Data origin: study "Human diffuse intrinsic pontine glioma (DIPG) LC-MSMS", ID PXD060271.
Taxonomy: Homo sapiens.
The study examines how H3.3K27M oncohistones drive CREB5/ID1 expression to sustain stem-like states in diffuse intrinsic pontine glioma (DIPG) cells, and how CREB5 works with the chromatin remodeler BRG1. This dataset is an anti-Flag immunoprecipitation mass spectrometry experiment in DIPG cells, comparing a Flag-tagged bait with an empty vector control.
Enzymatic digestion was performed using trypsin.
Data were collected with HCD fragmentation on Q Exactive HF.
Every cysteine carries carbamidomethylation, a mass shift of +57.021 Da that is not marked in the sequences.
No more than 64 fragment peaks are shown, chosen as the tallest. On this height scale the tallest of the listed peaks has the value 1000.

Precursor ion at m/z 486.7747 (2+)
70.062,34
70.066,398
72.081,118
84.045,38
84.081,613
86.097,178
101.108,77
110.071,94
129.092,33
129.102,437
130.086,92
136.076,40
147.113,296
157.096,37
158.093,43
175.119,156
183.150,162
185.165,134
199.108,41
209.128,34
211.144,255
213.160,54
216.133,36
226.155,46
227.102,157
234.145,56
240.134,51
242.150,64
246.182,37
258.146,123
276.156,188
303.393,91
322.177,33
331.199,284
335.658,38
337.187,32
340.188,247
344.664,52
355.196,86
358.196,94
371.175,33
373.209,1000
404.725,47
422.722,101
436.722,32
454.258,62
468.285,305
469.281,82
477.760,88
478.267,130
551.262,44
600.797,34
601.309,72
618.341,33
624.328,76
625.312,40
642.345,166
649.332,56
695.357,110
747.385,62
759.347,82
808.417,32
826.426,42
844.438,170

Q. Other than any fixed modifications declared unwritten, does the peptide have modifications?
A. No reportable modification.

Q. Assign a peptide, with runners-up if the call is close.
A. KPESTVPSK 99%

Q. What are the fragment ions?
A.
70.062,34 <?>
70.066,398 <Imm-P>
72.081,118 <Imm-V>
84.045,38 <Imm-E-H2O>
84.081,613 <Imm-K-NH3>
86.097,178 <?>
101.108,77 <a1+>
110.071,94 <?>
129.092,33 <?>
129.102,437 <y1-H2O+>
130.086,92 <y1-NH3+>
136.076,40 <?>
147.113,296 <y1+>
157.096,37 <?>
158.093,43 <?>
175.119,156 <?>
183.150,162 <?>
185.165,134 <?>
199.108,41 <?>
209.128,34 <b2-NH3+>
211.144,255 <?>
213.160,54 <?>
216.133,36 <y2-H2O+>
226.155,46 <b2+>
227.102,157 <?>
234.145,56 <y2+>
240.134,51 <?>
242.150,64 <?>
246.182,37 <?>
258.146,123 <?>
276.156,188 <?>
303.393,91 <?>
322.177,33 <?>
331.199,284 <y3+>
335.658,38 <?>
337.187,32 <b3-H2O+>
340.188,247 <?>
344.664,52 <?>
355.196,86 <b3+>
358.196,94 <?>
371.175,33 <?>
373.209,1000 <?>
404.725,47 <?>
422.722,101 <y8++>
436.722,32 <?>
454.258,62 <?>
468.285,305 <?>
469.281,82 <?>
477.760,88 <prec-H2O++>
478.267,130 <?>
551.262,44 <?>
600.797,34 <?>
601.309,72 <y6-NH3+>
618.341,33 <y6+>
624.328,76 <b6-H2O+>
625.312,40 <b6-NH3+>
642.345,166 <b6+>
649.332,56 <?>
695.357,110 <?>
747.385,62 <y7+>
759.347,82 <?>
808.417,32 <b8-H2O+>
826.426,42 <b8+>
844.438,170 <y8+>

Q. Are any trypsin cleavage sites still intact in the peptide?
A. Missed cleavages: none.

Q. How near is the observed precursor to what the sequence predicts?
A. Using the theoretical m/z of 486.7717, one obtains an error of +6.3 ppm.

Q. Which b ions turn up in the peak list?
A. b2, b3, b6 and b8.

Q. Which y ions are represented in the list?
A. y1, y2, y3, y6, y7 and y8.